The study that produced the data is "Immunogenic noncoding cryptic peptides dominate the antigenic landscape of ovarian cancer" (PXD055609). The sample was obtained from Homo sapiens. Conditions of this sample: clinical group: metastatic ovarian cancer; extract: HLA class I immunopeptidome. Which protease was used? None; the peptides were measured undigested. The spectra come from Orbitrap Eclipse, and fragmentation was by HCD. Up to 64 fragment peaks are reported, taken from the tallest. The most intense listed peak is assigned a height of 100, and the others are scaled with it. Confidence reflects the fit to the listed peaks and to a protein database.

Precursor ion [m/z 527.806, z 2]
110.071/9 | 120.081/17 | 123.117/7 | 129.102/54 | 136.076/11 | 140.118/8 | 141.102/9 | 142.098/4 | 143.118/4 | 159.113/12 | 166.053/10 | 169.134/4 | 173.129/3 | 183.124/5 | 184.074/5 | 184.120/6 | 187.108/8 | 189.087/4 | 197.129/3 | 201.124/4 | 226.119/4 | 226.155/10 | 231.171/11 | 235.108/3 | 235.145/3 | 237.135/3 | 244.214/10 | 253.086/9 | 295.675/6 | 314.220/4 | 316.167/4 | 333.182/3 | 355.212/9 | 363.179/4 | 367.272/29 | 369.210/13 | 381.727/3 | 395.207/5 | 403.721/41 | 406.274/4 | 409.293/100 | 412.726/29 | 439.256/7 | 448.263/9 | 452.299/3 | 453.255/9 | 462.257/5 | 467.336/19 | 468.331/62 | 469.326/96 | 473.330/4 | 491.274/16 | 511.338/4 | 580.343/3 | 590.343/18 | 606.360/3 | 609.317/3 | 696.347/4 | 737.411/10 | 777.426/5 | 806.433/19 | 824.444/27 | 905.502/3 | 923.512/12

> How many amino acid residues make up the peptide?
It contains 9 residues.

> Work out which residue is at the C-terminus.
The residue is leucine or isoleucine (L/I).

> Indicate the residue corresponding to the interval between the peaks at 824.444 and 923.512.
Observed 99.068, residue mass 99.068, matched to valine (V).

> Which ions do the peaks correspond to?
231.171 = y2 +VL, 226.155 = b2 +KP, 491.274 = b4 +QH, 590.343 = b5 +V, 295.675 = b5 2+, 737.411 = b6 +F, 369.210 = b6 2+, 824.444 = b7 +S, 412.726 = b7 2+, 923.512 = b8 +V, 462.257 = b8 2+, 237.135 = b4-H2O 2+, 806.433 = b7-H2O, 403.721 = b7-H2O 2+, 905.502 = b8-H2O, 453.255 = b8-H2O 2+, 363.179 = internal PQH, 609.317 = internal PQHVF, 696.347 = internal PQHVFS, 110.071 = imm H, 120.081 = imm F

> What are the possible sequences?
KPQHVFSVL (near certain, 99%)